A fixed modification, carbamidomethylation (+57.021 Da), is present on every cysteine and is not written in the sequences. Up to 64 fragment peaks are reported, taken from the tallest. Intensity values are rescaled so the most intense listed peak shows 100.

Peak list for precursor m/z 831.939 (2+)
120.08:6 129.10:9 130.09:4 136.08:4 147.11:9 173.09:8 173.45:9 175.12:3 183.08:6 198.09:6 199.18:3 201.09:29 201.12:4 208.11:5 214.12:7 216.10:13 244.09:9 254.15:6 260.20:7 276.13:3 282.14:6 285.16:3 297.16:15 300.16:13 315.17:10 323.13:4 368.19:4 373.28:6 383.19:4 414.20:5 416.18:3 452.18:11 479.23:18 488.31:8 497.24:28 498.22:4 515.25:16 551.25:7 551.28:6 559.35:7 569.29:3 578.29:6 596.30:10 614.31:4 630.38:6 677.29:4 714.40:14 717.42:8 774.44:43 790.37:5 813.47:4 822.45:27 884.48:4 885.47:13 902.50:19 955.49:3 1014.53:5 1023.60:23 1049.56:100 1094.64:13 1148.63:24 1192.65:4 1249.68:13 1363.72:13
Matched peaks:
  147.11 y1 +K
  260.20 y2 +I
  373.28 y3 +L
  488.31 y4 +D
  559.35 y5 +A
  630.38 y6 +A
  717.42 y7 +S
  774.44 y8 +G
  902.50 y9 +Q
  1049.56 y10 +F
  1148.63 y11 +V
  1249.68 y12 +T
  1363.72 y13 +N
  201.09 b2 +EA
  300.16 b3 +V
  414.20 b4 +N
  515.25 b5 +T
  614.31 b6 +V
  129.10 y1-H2O
  130.09 y1-NH3
  884.48 y9-H2O
  885.47 y9-NH3
  183.08 b2-H2O
  282.14 b3-H2O
  497.24 b5-H2O
  498.22 b5-NH3
  596.30 b6-H2O
  173.09 a2
  198.09 NT-H2O internal
  201.12 TV internal
  214.12 VN internal
  216.10 NT internal
  276.13 FQ internal
  285.16 AVN internal
  297.16 VNT-H2O internal
  315.17 VNT internal
  120.08 F immonium
Top candidate: EAVNTVFQGSAADLIK - 99%
Theoretical neutral mass: 1661.8625 Da
Share of listed intensity explained: 70%
Bonds covered: 14 of 15
Measured neutral mass: 1661.863 Da
Order not fixed by the main ion series: E1-A2
Likely also present: QPNEVAPIVPPLMTR, 2+, precursor 831.46. Ions: y1 175.12, y6 714.40, y7 813.47, y9 1023.60, y10 1094.64

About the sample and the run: Species in the dataset: Sulfurospirillum multivorans and Sulfurospirillum cavolei NBRC 109482. Sample conditions: material: cells; extract: crude extract, short SDS gel cleanup. The enzyme used for digestion was trypsin. Mass spectrometer: Orbitrap Fusion. Fragmentation method: HCD.